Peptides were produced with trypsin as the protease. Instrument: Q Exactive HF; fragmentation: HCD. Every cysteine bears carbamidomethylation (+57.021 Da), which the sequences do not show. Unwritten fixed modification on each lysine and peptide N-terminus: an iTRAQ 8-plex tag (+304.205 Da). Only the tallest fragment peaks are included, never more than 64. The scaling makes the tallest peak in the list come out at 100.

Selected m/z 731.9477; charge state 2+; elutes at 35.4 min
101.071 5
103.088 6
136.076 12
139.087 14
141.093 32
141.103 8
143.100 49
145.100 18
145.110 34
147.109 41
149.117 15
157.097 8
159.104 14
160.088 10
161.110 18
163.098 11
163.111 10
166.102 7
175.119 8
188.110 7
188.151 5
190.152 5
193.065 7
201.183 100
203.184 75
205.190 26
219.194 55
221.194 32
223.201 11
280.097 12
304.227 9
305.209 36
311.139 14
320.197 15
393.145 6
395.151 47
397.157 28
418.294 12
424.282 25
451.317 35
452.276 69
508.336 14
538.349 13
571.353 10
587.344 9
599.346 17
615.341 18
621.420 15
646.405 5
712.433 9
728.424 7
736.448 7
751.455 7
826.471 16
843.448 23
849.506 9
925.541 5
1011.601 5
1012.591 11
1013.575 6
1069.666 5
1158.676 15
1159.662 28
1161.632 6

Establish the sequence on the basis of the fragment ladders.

The precursor ion at m/z 731.9477 carries charge 2+, so its neutral mass is 1461.881 Da.

The y series is read from the C-terminus and starts from water plus a proton (19.018):
y1 451.317: +432.299 = K(+304.21)
y2 538.349: +87.032 = S
y4 751.455: +213.106 = a gap that may be G + R, or N + V (this step gives no order)
y6 1011.601: +260.146 = a gap that may be F + L/I (this step gives no order)
Spacing between the final y ion and MH+: 451.29 = F with the terminal +304.21

Here is the b series, read from the N-terminus and starting from a proton (1.007):
b1 452.276: +451.269 = F with the terminal +304.21
b2 599.346: +147.070 = F
b3 712.433: +113.087 = L/I
b4 826.471: +114.038 = N
b5 925.541: +99.070 = V
b6 1012.591: +87.050 = S
MH+ minus water minus the last b ion: 432.29 = K(+304.21)

This spectrum was matched to FFLNVSK, which has a computed mass of 1461.881 Da. These steps cannot tell L from I.

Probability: 98%
Fragment matches: 452.276 [b1+]; 305.209 [whole tag]; 451.317 [y1+]; 424.282 [a1+]; 599.346 [b2+]; 826.471 [b4+]; 538.349 [y2+]; 1012.591 [b6+]; 571.353 [a2+]; 712.433 [b3+]; 751.455 [y4+]; 1011.601 [y6+]; 925.541 [b5+]